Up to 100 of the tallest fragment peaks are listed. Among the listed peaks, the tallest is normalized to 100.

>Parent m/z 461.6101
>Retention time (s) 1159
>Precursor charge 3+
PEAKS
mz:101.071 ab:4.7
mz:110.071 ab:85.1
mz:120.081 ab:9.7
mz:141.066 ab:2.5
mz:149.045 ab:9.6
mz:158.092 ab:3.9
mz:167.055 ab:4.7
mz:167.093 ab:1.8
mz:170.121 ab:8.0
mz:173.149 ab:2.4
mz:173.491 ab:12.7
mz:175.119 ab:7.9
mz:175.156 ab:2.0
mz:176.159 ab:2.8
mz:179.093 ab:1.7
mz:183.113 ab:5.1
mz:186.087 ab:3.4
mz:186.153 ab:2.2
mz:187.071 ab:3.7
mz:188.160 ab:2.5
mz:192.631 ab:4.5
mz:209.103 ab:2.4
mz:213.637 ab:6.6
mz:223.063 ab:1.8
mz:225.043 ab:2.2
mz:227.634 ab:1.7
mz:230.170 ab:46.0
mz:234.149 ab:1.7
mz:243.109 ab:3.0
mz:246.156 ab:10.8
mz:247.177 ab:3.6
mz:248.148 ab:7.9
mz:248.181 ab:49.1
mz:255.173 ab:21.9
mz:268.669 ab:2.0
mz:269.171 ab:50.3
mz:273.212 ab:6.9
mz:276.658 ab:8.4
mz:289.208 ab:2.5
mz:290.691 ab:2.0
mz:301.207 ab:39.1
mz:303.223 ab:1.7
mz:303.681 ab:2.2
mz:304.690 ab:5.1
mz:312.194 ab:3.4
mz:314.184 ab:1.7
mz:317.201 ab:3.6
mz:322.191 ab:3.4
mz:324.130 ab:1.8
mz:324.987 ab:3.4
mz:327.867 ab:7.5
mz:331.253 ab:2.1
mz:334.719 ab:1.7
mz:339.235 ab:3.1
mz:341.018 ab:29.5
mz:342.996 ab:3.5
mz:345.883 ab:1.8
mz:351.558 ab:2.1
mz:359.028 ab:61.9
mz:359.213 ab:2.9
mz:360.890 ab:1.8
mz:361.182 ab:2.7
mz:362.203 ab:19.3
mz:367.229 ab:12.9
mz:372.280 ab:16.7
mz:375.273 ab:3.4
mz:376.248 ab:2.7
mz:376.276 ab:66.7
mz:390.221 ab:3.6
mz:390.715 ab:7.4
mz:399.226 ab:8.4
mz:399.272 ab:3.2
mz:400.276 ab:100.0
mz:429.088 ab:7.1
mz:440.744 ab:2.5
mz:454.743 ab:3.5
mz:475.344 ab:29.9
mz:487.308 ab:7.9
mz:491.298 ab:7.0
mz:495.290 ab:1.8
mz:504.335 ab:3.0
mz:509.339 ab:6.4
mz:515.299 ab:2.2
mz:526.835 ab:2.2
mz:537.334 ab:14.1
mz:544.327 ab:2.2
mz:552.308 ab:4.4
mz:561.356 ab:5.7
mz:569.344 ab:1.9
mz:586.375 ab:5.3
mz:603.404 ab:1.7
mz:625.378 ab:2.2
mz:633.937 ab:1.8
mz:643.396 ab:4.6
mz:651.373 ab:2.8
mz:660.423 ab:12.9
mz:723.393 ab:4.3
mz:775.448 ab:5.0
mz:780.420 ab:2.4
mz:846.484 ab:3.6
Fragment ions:
m/z 376.276: y1
m/z 475.344: y2
m/z 603.404: y3
m/z 660.423: y4
m/z 775.448: y5
m/z 846.484: y6
m/z 301.207: b1
m/z 400.276: b2
m/z 537.334: b3
m/z 269.171: b3(2+)
m/z 304.690: b4(2+)
m/z 723.393: b5
m/z 362.203: b5(2+)
m/z 780.420: b6
m/z 390.715: b6(2+)
m/z 454.743: b7(2+)
m/z 586.375: y3-NH3
m/z 643.396: y4-NH3
m/z 273.212: a1
m/z 372.280: a2
m/z 509.339: a3
m/z 158.092: internal GQ-CO
m/z 186.087: internal GQ
m/z 187.071: internal AD
m/z 209.103: internal HA
m/z 324.130: internal HAD
m/z 101.071: Imm-Q
m/z 110.071: Imm-H
m/z 230.170: tag ion
Best candidate: [+229.1629]-AVHADGQVK[+229.1629] [0.99]
Modifications: a TMT 6/10/11-plex tag on the N-terminus and a TMT 6/10/11-plex tag on K9; Molecular formula: C55[13C]8H105N15[15N]2O17; Calculated monoisotopic mass: 1381.8083 Da; Error: +0.1 ppm; Intensity explained: 56%; Neutral mass: 1381.808 Da; Order taken from the database: none

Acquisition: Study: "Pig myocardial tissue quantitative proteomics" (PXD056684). Source species: Sus scrofa domesticus. Sample conditions: strain: Large White; material: myocardial tissue. The enzyme used for digestion was trypsin. MS2 spectra: HCD, acquired on Orbitrap Fusion.